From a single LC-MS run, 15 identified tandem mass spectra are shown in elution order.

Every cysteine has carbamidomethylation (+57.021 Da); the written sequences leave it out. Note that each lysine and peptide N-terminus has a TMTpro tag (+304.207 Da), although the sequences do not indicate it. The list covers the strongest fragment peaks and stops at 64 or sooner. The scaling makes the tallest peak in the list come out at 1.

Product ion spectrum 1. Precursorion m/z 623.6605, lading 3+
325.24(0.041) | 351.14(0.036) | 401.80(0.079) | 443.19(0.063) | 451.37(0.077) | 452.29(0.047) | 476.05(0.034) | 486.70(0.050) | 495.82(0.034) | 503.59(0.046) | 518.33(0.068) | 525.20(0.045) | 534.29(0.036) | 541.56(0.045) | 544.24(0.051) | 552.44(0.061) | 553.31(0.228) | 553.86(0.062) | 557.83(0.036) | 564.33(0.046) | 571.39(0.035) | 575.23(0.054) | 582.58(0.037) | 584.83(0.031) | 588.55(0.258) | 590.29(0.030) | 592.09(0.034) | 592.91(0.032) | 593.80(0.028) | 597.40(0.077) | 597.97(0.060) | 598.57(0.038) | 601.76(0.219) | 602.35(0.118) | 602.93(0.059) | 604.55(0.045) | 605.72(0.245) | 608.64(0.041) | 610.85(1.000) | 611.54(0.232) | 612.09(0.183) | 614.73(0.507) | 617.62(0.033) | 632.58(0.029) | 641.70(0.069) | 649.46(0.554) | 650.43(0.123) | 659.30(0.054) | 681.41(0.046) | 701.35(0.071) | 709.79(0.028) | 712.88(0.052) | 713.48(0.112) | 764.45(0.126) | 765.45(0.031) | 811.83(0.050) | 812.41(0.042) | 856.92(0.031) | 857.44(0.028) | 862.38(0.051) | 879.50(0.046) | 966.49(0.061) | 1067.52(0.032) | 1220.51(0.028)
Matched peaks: 610.85 b9(2+), 649.46 y3, 553.31 b8(2+), 601.76 b9-18(2+), 764.45 y4, 650.43 y3 isotope, 451.37 y1, 701.35 b4, 966.49 y6, 552.44 y2, 659.30 b10(2+), 564.33 b3, 879.50 y5, 495.82 b7(2+), 1067.52 y7, 584.83 y8(2+), 765.45 y4 isotope, 1220.51 b9
Best candidate: MGAHTTSDDPTK 99%
Theoretical neutral mass: 1867.9595 Da | Share of listed intensity explained: 45% | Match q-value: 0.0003

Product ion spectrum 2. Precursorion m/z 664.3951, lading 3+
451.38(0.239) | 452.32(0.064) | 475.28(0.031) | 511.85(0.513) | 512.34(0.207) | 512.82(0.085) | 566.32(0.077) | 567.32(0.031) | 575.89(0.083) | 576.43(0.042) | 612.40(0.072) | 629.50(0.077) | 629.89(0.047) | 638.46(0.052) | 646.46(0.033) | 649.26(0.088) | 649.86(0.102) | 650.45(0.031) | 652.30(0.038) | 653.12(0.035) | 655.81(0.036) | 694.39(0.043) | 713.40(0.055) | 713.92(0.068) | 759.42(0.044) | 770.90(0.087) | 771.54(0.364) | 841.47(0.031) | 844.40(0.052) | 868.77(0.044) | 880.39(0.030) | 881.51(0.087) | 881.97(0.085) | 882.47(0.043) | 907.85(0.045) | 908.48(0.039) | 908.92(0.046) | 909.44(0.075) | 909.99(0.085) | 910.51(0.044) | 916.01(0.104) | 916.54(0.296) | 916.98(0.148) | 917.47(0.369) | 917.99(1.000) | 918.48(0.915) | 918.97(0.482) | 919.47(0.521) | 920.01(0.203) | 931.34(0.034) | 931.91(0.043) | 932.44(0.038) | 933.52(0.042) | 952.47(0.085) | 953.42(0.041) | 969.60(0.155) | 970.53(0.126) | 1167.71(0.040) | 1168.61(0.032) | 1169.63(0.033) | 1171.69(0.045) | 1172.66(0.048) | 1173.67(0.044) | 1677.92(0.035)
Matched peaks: 511.85 b4(2+), 451.38 y1, 969.60 y5, 649.86 b6(2+), 770.90 b8(2+), 952.47 y5-17, 575.89 b5(2+), 566.32 y2, 452.32 y1 isotope, 713.40 b7(2+), 907.85 b3, 694.39 y3, 953.42 y5-17 isotope, 841.47 y4, 567.32 y2 isotope, 475.28 b2
Best candidate: GIKDQFQDK 90%
Theoretical neutral mass: 1990.1669 Da | Share of listed intensity explained: 20% | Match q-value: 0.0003 | Source protein: CsbD-like domain-containing protein (KY5_3369, A0A291QA62) | Position in protein: 2-10 | Taxon: Streptomyces formicae

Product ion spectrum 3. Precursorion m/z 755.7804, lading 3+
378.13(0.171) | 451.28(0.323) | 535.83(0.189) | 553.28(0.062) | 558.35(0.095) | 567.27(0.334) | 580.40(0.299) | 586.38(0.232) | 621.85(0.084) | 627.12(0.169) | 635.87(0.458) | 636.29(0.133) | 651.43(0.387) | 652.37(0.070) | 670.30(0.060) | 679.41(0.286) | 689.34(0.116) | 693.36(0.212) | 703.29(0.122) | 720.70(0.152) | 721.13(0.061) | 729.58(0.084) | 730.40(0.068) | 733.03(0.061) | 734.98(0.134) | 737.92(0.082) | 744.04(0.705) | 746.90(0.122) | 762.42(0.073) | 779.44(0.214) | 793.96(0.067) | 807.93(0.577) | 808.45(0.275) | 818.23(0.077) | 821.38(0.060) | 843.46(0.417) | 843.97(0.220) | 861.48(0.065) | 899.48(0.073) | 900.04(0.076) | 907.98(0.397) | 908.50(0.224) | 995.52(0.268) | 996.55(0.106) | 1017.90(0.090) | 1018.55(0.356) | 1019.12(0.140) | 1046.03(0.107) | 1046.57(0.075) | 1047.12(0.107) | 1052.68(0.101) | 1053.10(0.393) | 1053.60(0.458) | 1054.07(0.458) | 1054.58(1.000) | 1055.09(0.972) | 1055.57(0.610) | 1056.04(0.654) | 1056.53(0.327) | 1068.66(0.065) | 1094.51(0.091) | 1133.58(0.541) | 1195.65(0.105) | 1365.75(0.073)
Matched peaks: 744.04 b8(2+), 807.93 b9(2+), 635.87 b6(2+), 843.46 b10(2+), 907.98 b11(2+), 651.43 y3, 451.28 y1, 580.40 y2, 679.41 b7(2+), 995.52 y6, 586.38 b5(2+), 908.50 y5, 779.44 y4, 535.83 b4(2+), 627.12 b6-18(2+), 734.98 b8-18(2+), 996.55 y6 isotope, 1195.65 y8, 1052.68 b4-18, 1094.51 y7, 1365.75 y10, 762.42 y4-17, 652.37 y3 isotope
Best candidate: YKGLTVSEQAEK 99%
Theoretical neutral mass: 2264.3198 Da | Share of listed intensity explained: 39% | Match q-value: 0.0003 | Source protein: Alkaline phosphatase (KY5_4199c, A0A291QCJ4) | Position in protein: 227-238 | Taxon: Streptomyces formicae

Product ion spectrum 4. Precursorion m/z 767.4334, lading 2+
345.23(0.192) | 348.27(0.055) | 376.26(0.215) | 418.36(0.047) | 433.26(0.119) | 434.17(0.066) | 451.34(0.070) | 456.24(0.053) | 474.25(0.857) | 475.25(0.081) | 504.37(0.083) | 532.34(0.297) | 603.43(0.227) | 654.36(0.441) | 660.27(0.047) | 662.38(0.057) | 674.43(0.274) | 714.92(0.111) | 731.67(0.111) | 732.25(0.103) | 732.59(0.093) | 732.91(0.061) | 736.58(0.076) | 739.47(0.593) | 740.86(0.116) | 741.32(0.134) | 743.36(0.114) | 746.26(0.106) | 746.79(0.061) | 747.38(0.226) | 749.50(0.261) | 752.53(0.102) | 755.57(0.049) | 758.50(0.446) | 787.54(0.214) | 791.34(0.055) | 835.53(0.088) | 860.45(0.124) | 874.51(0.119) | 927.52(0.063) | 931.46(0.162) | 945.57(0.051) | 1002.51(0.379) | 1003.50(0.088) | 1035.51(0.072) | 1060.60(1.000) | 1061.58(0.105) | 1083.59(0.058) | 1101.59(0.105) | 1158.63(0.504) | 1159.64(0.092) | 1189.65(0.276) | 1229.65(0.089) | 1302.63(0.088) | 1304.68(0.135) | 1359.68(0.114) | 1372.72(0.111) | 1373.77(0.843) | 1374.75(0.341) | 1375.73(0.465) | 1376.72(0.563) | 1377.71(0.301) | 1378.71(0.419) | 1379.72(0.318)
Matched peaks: 1060.60 b9, 474.25 y4, 1158.63 y12, 758.50 precursor-18(2+), 1002.51 y10, 532.34 b3, 1189.65 b10, 674.43 b5, 603.43 b4, 747.38 y7, 376.26 b1, 787.54 b6, 345.23 y3, 931.46 y9, 860.45 y8, 874.51 b7, 433.26 b2, 1359.68 b12, 1101.59 y11, 1061.58 b9 isotope, 1159.64 y12 isotope, 1003.50 y10 isotope, 504.37 a3, 475.25 y4 isotope, 927.52 b8-18, 1083.59 y11-18, 348.27 a1, 456.24 y4-18, 945.57 b8, 660.27 y6
Best candidate: AGVAALSADEGLR 99%
Theoretical neutral mass: 1532.8483 Da | Share of listed intensity explained: 50% | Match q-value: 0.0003 | Source protein: Malonyl CoA-acyl carrier protein transacylase (KY5_7338, A0A291QLG2) | Position in protein: 1596-1608 | Taxon: Streptomyces formicae

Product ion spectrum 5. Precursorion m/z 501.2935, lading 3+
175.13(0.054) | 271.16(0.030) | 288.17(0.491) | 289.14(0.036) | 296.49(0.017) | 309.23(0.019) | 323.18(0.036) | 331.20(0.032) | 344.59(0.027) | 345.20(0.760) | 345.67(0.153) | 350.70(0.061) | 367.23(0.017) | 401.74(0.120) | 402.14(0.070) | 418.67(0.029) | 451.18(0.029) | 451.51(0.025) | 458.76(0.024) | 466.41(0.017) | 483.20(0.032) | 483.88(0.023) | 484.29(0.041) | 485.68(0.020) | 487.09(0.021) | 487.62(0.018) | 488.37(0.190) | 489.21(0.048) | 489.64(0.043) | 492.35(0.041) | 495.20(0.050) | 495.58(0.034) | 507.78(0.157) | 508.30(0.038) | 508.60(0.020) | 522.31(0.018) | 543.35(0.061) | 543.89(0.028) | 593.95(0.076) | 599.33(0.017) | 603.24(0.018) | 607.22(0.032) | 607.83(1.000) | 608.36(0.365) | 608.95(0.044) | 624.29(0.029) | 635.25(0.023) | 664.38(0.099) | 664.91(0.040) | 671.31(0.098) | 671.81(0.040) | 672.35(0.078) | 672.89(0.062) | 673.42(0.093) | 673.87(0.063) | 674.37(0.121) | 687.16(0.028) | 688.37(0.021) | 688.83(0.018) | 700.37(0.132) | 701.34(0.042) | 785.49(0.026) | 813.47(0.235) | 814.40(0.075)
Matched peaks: 607.83 b8(2+), 345.20 b3(2+), 288.17 y2, 813.47 y7, 488.37 y4, 507.78 b6(2+), 700.37 y6, 401.74 b4(2+), 664.38 b9(2+), 814.40 y7 isotope, 350.70 y6(2+), 543.35 b7(2+), 175.13 y1, 489.21 y4 isotope, 701.34 y6 isotope, 271.16 y2-17, 785.49 b4-17
Best candidate: RLDLPDAELR 99%
Theoretical neutral mass: 1500.8585 Da | Share of listed intensity explained: 62% | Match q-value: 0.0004 | Source protein: Transcriptional regulator, TetR family (KY5_4515, A0A291QDJ6) | Position in protein: 147-156 | Taxon: Streptomyces formicae

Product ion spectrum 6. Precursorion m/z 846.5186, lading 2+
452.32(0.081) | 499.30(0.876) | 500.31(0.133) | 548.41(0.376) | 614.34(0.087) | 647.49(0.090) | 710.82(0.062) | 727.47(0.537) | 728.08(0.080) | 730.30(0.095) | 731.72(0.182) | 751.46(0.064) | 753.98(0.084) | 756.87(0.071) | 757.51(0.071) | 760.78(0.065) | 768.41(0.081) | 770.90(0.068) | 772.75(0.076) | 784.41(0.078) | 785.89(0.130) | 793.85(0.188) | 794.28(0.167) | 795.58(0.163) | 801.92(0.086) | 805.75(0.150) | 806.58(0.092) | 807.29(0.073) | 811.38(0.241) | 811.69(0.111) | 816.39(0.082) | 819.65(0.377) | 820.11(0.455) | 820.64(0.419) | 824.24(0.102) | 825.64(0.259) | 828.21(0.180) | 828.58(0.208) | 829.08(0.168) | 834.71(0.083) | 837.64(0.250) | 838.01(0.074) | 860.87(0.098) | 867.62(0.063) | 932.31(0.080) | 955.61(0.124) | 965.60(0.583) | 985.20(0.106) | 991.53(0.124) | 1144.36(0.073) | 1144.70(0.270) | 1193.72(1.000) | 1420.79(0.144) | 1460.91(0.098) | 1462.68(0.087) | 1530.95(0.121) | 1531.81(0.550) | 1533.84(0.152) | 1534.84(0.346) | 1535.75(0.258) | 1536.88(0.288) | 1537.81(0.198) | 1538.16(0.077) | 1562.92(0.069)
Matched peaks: 1193.72 b5, 499.30 y4, 965.60 b3, 727.47 y6, 837.64 precursor-18(2+), 1420.79 b7, 500.31 y4 isotope, 955.61 y8, 614.34 y5
Best candidate: KLDIDLNPR 98%
Theoretical neutral mass: 1691.0227 Da | Share of listed intensity explained: 31% | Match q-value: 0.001 | Source protein: Putative lipoprotein (KY5_3299c, A0A291Q9Z6) | Position in protein: 180-188 | Taxon: Streptomyces formicae

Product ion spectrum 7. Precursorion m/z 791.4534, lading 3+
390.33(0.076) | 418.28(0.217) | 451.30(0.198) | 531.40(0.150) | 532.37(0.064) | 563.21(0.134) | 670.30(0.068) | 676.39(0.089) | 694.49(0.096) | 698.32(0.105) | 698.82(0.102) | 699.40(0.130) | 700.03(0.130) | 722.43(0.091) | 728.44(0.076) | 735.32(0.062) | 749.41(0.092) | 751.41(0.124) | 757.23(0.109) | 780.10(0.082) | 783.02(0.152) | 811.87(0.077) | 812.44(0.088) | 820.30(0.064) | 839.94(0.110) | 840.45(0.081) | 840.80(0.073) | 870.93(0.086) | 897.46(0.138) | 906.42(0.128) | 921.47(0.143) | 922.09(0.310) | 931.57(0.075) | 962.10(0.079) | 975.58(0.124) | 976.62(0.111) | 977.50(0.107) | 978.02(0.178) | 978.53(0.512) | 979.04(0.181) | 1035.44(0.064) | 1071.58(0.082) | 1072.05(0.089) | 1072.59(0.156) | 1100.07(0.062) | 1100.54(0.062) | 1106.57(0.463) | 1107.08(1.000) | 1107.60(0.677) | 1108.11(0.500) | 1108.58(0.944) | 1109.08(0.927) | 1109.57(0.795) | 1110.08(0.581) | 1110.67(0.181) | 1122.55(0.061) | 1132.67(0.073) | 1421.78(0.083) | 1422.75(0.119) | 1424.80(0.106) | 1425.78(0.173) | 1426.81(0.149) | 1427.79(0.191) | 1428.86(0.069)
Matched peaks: 978.53 y14(2+), 418.28 b1, 451.30 y1, 531.40 b2, 921.47 y13(2+), 699.40 b9(2+), 751.41 b4, 975.58 y6, 839.94 y12(2+), 698.32 y9(2+), 694.49 b3, 749.41 y4, 676.39 b3-18, 812.44 b11(2+), 390.33 a1, 532.37 b2 isotope, 1122.55 b7-18
Best candidate: IIYGPEYTRPENLAK 90%
Theoretical neutral mass: 2371.3397 Da | Share of listed intensity explained: 19% | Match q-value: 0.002 | Source protein: Serine/threonine protein phosphatase (KY5_6116, A0A291QI31) | Position in protein: 785-799 | Taxon: Streptomyces formicae

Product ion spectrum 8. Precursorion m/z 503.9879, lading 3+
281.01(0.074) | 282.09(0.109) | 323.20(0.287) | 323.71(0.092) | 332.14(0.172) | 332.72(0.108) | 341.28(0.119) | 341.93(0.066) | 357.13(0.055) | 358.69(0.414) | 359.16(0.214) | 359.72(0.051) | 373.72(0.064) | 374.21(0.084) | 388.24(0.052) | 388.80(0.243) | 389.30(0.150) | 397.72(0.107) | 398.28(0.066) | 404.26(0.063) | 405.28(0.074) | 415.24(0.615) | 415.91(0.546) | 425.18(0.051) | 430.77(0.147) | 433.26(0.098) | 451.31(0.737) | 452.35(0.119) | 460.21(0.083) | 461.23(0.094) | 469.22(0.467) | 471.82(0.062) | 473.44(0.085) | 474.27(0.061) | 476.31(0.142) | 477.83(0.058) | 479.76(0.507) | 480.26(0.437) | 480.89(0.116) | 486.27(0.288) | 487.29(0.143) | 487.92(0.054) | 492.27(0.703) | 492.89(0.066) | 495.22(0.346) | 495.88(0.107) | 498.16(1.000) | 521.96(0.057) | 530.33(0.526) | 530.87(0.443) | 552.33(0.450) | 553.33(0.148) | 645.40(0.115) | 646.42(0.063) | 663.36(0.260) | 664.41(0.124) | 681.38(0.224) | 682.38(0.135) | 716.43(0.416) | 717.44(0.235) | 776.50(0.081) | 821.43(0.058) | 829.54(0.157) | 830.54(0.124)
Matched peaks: 498.16 precursor-18(3+), 451.31 y1, 415.24 b5(2+), 530.33 b7(2+), 479.76 b6(2+), 552.33 y2, 716.43 b4, 358.69 b4(2+), 663.36 y3-18, 717.44 b4 isotope, 681.38 y3, 829.54 b5, 553.33 y2 isotope, 452.35 y1 isotope, 341.28 y3(2+), 645.40 b3, 397.72 y4(2+), 433.26 y5(2+) or y1-18, 404.26 b1, 646.42 b3 isotope
Best candidate: VQLAIETK 99%
Theoretical neutral mass: 1508.9423 Da | Share of listed intensity explained: 48% | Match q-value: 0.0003 | Source protein: Glycerophosphoryl diester phosphodiesterase (KY5_3969, A0A291QBX0) | Position in protein: 132-139 | Taxon: Streptomyces formicae

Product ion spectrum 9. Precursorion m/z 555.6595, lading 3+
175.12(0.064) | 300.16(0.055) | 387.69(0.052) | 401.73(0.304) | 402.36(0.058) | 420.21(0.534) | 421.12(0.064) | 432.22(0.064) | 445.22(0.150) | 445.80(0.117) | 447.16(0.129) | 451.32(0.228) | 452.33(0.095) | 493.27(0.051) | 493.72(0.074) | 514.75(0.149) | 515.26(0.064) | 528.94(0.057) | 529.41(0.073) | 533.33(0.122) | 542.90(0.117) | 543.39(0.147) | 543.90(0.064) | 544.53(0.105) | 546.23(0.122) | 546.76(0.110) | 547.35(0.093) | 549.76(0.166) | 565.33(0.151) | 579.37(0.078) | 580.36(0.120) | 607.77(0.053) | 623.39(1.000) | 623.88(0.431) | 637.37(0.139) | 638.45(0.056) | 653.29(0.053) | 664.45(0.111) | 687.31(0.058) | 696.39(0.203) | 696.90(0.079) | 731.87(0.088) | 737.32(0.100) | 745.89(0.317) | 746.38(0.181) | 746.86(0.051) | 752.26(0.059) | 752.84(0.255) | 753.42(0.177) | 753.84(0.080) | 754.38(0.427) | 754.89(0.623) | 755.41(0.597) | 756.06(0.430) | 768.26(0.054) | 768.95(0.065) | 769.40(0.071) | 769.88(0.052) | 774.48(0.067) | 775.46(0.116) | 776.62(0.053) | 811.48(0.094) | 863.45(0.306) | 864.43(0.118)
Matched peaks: 623.39 y10(2+), 420.21 b1, 745.89 b10(2+), 863.45 y7, 401.73 b4(2+), 696.39 b9(2+), 549.76 precursor-18(3+), 514.75 b6(2+), 637.37 y5, 533.33 b2, 864.43 y7 isotope, 175.12 y1, 421.12 b1 isotope, 432.22 y7(2+), 638.45 y5 isotope
Best candidate: DLLRPELYSVR 95%
Theoretical neutral mass: 1663.9582 Da | Share of listed intensity explained: 35% | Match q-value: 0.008 | Source protein: Putative exported protease (KY5_7658, A0A291QME0) | Position in protein: 335-345 | Taxon: Streptomyces formicae

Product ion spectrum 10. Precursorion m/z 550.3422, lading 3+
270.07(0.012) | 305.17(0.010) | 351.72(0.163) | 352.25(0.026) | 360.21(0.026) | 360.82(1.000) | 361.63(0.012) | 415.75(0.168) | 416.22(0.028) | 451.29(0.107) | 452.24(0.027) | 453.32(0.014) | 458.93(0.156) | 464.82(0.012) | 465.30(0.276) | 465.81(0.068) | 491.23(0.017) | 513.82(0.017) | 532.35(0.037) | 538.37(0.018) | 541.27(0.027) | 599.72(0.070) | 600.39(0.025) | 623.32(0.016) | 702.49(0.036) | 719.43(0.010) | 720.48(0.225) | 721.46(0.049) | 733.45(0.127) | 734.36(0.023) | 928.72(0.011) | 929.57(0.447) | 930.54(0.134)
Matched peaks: 360.82 y4(2+), 929.57 b6, 465.30 b6(2+), 720.48 y4, 415.75 b5(2+), 458.93 y6(2+), 930.54 b6 isotope, 733.45 b4, 451.29 y1, 599.72 b9(2+), 721.46 y4 isotope, 702.49 y4-18, 452.24 y1 isotope, 734.36 b4 isotope
Best candidate: SLDIPVPATK 90%
Theoretical neutral mass: 1648.0057 Da | Share of listed intensity explained: 84% | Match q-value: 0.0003 | Source protein: Purple acid phosphatase/fibronectin domain protein (KY5_7861, A0A291QME8) | Position in protein: 515-524 | Taxon: Streptomyces formicae

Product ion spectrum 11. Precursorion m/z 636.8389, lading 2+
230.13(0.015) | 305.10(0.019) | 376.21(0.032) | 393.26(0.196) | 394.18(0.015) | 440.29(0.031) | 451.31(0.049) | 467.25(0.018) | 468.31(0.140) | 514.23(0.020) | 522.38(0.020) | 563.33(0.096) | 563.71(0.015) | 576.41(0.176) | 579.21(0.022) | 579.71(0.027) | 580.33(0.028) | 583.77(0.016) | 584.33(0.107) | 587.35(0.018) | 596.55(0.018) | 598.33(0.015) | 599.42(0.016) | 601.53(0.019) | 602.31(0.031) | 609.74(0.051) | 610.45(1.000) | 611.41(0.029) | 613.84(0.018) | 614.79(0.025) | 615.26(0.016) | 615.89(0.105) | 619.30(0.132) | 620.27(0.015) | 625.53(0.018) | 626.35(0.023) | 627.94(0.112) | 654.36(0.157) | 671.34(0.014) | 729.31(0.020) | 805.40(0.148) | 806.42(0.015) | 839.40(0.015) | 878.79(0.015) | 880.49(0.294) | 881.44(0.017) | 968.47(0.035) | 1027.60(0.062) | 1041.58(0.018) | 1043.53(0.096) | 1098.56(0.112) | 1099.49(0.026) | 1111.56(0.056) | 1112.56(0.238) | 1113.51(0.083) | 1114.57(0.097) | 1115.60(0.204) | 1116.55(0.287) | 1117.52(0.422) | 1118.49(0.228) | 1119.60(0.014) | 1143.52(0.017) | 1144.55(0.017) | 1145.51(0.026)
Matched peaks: 880.49 b4, 393.26 y3, 654.36 b2, 805.40 y6, 468.31 b1, 619.30 y5, 627.94 precursor-18(2+), 1098.56 b6, 1027.60 b5, 376.21 y3-17, 440.29 a1, 602.31 y5-17, 1099.49 b6 isotope, 626.35 a2, 881.44 b4 isotope, 394.18 y3 isotope, 620.27 y5 isotope, 806.42 y6 isotope
Best candidate: YWPEFAR 99%
Theoretical neutral mass: 1271.6623 Da | Share of listed intensity explained: 29% | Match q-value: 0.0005 | Source protein: Beta-lactamase class C penicillin binding protein (KY5_7014c, A0A291QKD1) | Position in protein: 97-103 | Taxon: Streptomyces formicae

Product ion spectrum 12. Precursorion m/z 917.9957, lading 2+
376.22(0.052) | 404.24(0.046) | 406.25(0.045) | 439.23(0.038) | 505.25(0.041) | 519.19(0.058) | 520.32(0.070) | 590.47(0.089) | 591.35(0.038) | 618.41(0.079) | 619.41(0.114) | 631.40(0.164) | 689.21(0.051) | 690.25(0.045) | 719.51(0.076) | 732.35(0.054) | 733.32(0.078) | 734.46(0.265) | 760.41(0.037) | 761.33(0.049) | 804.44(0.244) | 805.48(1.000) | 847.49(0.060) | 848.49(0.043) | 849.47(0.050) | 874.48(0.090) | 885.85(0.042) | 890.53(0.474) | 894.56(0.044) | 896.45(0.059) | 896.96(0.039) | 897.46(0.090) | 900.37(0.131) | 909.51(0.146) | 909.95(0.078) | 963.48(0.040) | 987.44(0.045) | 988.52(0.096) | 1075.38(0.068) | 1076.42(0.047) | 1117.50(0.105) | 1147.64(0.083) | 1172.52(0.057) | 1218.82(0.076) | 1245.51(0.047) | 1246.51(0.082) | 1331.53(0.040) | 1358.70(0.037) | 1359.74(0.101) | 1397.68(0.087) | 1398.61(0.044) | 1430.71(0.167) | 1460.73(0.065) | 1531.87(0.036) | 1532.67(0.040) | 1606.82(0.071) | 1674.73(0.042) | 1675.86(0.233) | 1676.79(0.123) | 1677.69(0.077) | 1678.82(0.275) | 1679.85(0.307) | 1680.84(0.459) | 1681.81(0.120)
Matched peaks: 590.47 b3, 618.41 y6, 719.51 b4, 376.22 y4, 689.21 y7, 1245.51 y12, 987.44 y10, 406.25 b1, 505.25 y5, 591.35 b3 isotope, 1358.70 y13, 760.41 y8
Best candidate: TALEENLAALEGGSR 90%
Theoretical neutral mass: 1833.9757 Da | Share of listed intensity explained: 9% | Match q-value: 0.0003 | Source protein: Cystathionine gamma-synthase (KY5_5095, A0A291QF77) | Position in protein: 61-75 | Taxon: Streptomyces formicae

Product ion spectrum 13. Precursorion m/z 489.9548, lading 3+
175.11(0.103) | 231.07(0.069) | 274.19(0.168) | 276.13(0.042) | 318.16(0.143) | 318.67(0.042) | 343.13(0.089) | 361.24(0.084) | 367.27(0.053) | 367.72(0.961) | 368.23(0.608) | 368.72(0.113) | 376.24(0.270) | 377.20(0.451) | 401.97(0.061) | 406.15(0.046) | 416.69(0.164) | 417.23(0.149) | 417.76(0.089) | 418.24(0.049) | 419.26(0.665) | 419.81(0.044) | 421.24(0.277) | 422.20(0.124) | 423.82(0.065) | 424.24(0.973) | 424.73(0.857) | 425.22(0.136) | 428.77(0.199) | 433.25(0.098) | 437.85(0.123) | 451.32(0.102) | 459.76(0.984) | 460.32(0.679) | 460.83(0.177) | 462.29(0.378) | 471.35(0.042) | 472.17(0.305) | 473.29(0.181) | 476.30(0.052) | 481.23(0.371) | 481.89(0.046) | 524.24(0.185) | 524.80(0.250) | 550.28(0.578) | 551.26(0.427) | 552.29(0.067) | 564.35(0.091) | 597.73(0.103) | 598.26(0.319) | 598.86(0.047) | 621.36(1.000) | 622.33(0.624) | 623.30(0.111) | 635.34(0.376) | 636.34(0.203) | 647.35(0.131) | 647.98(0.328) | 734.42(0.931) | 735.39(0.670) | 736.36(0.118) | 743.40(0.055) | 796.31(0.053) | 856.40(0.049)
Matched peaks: 621.36 y5, 459.76 b7(2+), 424.24 b6(2+), 367.72 y6(2+) or b5(2+), 734.42 y6 or b5, 550.28 y4, 635.34 b4, 598.26 b9(2+), 421.24 y3, 524.80 b8(2+), 636.34 b4 isotope, 274.19 y2, 417.23 y7(2+), 647.35 b10(2+), 175.11 y1, 564.35 b3
Best candidate: STAAVIAEFVR 99%
Theoretical neutral mass: 1466.8418 Da | Share of listed intensity explained: 43% | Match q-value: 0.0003 | Source protein: TerD domain-containing protein (KY5_5934c, A0A291QH69) | Position in protein: 135-145 | Taxon: Streptomyces formicae

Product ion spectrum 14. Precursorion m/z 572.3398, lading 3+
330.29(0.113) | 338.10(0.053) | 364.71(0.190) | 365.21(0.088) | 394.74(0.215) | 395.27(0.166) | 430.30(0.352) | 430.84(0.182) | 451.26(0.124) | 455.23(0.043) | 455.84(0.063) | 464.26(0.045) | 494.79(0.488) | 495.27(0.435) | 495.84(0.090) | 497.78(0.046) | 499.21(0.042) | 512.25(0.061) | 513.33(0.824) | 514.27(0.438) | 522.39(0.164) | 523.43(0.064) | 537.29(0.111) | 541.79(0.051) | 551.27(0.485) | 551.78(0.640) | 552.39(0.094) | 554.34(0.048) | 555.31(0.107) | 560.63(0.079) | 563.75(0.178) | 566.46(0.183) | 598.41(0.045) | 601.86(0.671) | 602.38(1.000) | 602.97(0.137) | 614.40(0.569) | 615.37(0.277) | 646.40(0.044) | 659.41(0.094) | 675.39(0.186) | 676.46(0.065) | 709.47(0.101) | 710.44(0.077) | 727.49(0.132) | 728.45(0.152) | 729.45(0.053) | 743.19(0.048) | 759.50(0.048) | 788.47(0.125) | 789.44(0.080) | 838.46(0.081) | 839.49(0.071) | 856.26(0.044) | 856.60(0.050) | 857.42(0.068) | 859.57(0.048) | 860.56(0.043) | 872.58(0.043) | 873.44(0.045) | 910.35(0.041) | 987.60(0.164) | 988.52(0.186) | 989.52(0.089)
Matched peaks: 513.33 y5, 601.86 b9(2+), 551.78 b8(2+), 614.40 y6, 494.79 b7(2+), 430.30 b6(2+), 615.37 y6 isotope, 364.71 y7(2+), 675.39 b4, 988.52 b7, 566.46 precursor-18(3+), 727.49 y7, 788.47 b5, 709.47 y7-18, 989.52 b7 isotope, 838.46 y8-18, 789.44 b5 isotope, 676.46 b4 isotope, 856.60 y8, 859.57 b6, 464.26 y9(2+)
Best candidate: GAELLAELTPLAGR 90%
Theoretical neutral mass: 1713.9950 Da | Share of listed intensity explained: 48% | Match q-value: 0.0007 | Source protein: 2,5-dioxovalerate dehydrogenase (KY5_1790c, A0A291Q5J3) | Position in protein: 400-413 | Taxon: Streptomyces formicae

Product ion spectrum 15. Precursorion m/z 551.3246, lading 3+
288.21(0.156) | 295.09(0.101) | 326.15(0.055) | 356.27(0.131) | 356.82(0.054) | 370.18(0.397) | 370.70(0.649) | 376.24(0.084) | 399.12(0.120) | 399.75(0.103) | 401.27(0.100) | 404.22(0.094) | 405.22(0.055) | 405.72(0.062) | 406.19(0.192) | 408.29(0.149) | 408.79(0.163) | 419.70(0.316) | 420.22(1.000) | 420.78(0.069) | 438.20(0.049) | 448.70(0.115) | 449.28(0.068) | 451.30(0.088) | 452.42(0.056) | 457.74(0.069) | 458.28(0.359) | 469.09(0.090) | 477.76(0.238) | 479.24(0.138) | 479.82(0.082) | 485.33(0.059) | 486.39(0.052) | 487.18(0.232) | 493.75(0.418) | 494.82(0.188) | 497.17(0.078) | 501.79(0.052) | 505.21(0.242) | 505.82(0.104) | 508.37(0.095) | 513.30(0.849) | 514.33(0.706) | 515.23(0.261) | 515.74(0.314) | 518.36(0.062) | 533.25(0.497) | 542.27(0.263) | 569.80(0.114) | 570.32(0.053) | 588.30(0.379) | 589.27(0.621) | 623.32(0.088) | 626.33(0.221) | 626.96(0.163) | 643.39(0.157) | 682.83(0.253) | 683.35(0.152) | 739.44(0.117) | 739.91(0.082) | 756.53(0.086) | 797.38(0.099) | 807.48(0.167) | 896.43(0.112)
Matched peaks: 682.83 b9(2+), 505.21 b6(2+), 626.33 b8(2+) or y5-17, 406.19 b1, 643.39 y5, 288.21 y2, 739.44 b10(2+) or y6-17, 448.70 b5(2+), 569.80 b7(2+), 896.43 b5, 401.27 y3, 797.38 b4, 756.53 y6
Best candidate: TEFDVLELLLR 99%
Theoretical neutral mass: 1650.9517 Da | Share of listed intensity explained: 15% | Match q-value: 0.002 | Source protein: Mycobacterial persistence regulator MprA (Two component response transcriptional regulatory protein) (KY5_6432, A0A291QI14) | Position in protein: 162-172 | Taxon: Streptomyces formicae

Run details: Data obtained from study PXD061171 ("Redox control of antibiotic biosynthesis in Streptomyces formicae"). The sample under study is from Streptomyces formicae. The protein sample was treated with trypsin for digestion. Measured on Orbitrap Eclipse (CID). Fragment tolerance: 0.5 m/z.